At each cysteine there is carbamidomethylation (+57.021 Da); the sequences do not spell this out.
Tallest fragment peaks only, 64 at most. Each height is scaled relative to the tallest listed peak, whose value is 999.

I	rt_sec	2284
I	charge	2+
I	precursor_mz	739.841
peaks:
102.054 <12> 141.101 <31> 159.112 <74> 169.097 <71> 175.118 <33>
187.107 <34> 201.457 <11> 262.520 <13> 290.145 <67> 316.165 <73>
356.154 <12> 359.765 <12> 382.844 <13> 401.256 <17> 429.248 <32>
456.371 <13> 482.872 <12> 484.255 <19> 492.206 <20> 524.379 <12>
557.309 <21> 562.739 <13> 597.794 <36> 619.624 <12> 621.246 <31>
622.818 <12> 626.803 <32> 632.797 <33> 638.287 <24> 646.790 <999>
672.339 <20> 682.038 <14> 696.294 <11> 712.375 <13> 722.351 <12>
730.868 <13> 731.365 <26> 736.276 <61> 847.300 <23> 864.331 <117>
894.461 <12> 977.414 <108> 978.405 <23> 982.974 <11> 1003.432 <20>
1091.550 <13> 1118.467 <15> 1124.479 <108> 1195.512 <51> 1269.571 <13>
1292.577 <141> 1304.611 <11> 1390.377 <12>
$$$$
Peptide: SVPAFLQDESDDR (prob. 0.99)
Modifications: none
Elemental formula: C62H95N17O25
Explained intensity: 81%
Backbone bonds with an ion: 10 of 12
Precursor neutral mass: 1477.667 Da
Peak identities: y1 = 175.118, y2 = 290.145, y4 = 492.206, y5 = 621.246, y6 = 736.276, y7 = 864.331, y8 = 977.414, y9 = 1124.479, y9 2+ = 562.739, y10 = 1195.512, y11 = 1292.577, y11 2+ = 646.790, b2 = 187.107, y7-NH3 = 847.300, y11-NH3 2+ = 638.287, b2-H2O = 169.097, b5-H2O = 484.255, a2 = 159.112, PAF internal = 316.165, PAFL internal = 429.248, PAFLQ internal = 557.309, Imm-E = 102.054

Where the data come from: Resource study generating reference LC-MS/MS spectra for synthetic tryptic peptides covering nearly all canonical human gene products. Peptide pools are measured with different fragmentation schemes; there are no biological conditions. MS/MS fragmentation: HCD. Sample: chemically synthesised peptides.